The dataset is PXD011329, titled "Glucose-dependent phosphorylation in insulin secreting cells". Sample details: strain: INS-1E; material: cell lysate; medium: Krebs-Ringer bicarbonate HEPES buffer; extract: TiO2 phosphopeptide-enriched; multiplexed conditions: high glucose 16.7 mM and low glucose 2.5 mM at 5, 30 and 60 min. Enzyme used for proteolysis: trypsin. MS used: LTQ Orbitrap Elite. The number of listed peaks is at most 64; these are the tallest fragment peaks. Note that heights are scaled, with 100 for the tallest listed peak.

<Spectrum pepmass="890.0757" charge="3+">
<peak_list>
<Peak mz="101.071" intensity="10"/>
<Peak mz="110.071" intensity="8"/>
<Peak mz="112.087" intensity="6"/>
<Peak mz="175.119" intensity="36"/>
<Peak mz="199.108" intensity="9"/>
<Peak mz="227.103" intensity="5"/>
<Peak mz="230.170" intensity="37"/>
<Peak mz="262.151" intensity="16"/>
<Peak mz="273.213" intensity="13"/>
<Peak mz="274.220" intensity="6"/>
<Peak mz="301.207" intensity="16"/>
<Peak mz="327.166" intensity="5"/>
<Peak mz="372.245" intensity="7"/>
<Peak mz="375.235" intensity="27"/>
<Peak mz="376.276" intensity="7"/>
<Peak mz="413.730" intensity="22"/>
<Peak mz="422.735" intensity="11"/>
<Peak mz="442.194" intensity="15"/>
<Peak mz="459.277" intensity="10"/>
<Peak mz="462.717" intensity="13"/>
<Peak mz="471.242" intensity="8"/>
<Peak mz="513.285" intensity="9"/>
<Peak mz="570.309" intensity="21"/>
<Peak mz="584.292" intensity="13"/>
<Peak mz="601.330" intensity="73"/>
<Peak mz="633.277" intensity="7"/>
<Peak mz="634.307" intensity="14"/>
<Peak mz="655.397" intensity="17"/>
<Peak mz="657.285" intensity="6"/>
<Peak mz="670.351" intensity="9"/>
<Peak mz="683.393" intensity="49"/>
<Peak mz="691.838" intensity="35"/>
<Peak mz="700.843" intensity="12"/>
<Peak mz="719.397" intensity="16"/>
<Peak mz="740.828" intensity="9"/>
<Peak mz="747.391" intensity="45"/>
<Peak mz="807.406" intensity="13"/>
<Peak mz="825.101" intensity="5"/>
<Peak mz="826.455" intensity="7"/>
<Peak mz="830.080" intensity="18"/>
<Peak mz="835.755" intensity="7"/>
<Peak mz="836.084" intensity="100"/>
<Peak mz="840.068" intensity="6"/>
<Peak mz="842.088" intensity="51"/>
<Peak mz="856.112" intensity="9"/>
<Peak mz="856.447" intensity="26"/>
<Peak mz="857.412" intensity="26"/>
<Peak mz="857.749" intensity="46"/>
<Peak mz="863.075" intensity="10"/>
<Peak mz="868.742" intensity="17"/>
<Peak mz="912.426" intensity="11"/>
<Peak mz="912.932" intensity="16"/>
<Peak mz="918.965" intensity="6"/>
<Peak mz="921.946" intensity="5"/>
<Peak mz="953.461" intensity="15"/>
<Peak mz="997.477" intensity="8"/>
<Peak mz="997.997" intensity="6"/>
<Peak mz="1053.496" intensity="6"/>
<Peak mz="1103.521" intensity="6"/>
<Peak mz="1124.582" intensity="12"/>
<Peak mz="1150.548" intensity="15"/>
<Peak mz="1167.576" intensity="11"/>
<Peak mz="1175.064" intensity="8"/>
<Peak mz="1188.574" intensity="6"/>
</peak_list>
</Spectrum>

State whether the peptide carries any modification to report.
Yes. To report: a TMT 6/10/11-plex tag on the N-terminus, oxidation on M2 and phosphorylation on S16.

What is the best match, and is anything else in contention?
[+229.1629]-AM[+15.9949]EGIPTQDSQPEDRS[+79.9663]PELSR
P(correct): 99%
Other contenders: none

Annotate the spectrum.
y5 = 601.33, b5-CH4SO = 683.39, precursor-H3PO4 3+ isotope = 857.75, b5 = 747.39, cleaved tag = 230.17, y1 = 175.12, y12-H3PO4 2+ = 691.84, y3 = 375.24, precursor-H3PO4 3+ = 857.41, y7-H3PO4 2+ = 413.73, b4-CH4SO = 570.31, precursor-CH4SO 3+ = 868.74, y2 = 262.15, a5 = 719.40, y16-H3PO4 2+ isotope = 912.93, b1 = 301.21, int PTQD = 442.19, b4 = 634.31, y7 2+ = 462.72, a1 = 273.21, y10-H3PO4 2+ = 584.29, b9-CH4SO = 1124.58, y10-H3PO4 = 1167.58, y16-H3PO4 2+ = 912.43, Q immonium = 101.07, y12 2+ = 740.83, y6-H3PO4 = 670.35, b3-CH4SO = 513.29, y8-H3PO4 2+ = 471.24, y18-H3PO4 2+ = 997.48, y10 2+ = 633.28, y7-H3PO4 = 826.46, R-NH3 immonium = 112.09, int PTQDSQ = 657.29, b9 = 1188.57, int PTQ = 327.17